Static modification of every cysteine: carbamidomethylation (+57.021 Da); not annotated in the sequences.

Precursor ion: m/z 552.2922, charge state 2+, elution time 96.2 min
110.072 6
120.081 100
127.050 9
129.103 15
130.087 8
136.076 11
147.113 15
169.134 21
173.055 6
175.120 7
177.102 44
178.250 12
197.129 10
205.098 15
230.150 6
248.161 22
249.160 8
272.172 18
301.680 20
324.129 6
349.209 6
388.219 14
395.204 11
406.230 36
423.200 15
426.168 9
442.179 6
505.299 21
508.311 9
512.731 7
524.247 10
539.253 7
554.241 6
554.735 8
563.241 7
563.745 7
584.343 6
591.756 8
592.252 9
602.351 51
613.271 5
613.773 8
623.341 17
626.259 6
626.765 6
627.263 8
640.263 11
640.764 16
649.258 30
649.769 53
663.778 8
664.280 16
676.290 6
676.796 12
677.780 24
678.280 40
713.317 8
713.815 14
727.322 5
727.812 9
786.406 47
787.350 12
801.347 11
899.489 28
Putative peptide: GFLYDFITK
How sure: confident
Cleavages seen: 6 of 8; Measured neutral mass: 1102.570 Da; Order not fixed by the main ion series: G1-F2, F6-I7
Annotated peaks: y1 = 147.113 | y2 = 248.161 | y4 = 508.311 | y5 = 623.341 | y6 = 786.406 | y7 = 899.489 | b2 = 205.098 | y1-H2O = 129.103 | y1-NH3 = 130.087 | y2-H2O = 230.150 | a2 = 177.102 | internal YDF = 426.168 | internal FLYD = 539.253 | immonium F = 120.081 | immonium Y = 136.076

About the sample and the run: The biological source of the sample is Moorella thermoacetica ATCC 39073. Sample details: strain: ATCC 39073. Proteolysis: trypsin. Fragmentation by HCD; spectra measured on Orbitrap Fusion Lumos.